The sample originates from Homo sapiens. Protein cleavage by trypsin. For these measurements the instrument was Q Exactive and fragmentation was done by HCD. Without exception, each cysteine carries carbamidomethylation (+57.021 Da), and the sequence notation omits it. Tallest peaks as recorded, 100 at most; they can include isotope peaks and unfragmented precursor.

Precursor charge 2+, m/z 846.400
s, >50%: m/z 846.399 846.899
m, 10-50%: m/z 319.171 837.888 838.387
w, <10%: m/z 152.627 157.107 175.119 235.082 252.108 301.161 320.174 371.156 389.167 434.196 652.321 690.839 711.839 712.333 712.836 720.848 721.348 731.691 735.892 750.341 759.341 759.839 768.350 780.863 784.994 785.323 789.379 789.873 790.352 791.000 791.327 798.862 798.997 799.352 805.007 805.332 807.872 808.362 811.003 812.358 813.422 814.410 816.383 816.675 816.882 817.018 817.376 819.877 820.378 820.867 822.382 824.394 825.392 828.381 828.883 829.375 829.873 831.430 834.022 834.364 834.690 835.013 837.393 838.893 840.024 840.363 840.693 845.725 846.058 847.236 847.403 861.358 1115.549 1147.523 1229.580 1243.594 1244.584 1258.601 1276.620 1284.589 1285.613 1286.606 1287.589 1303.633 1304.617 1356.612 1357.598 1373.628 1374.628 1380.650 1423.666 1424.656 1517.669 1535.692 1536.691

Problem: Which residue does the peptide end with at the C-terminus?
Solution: R, arginine.

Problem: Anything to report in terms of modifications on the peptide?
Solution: No, nothing to report.

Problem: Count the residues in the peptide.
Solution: 15 residues.

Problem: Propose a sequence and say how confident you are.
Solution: NHHGSAQEQLRDGSR (0.99)

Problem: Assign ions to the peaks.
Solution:
y1-H2O 157.107
y1 175.119
b2-NH3 235.082
b2 252.108
y3-H2O 301.161
y3 319.171
y3 isotope 320.174
b3-H2O 371.156
b3 389.167
y4 434.196
y12 2+ 652.321
y13-H2O 2+ 711.839
y13-NH3 2+ 712.333
y13-NH3 2+ isotope 712.836
y13 2+ 720.848
y13 2+ isotope 721.348
b14-H2O 2+ 750.341
b14 2+ 759.341
b14 2+ isotope 759.839
y14-NH3 2+ 780.863
y14 2+ 789.379
y7-NH3 814.410
precursor-H2O 2+ 837.393
precursor-NH3 2+ 837.888
precursor-NH3 2+ isotope 838.387
precursor-NH3 2+ 2nd isotope 838.893
precursor 2+ 846.399
precursor 2+ isotope 846.899
precursor 2+ 2nd isotope 847.403
b8 861.358
y11-NH3 1229.580
b11 1258.601
y12-H2O 1285.613
y12-NH3 1286.606
y12 1303.633
b12-NH3 1356.612
b12 1373.628
b12 isotope 1374.628
y13-NH3 1423.666
b14 1517.669

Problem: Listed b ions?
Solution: b2, b3, b8, b11, b12 and b14.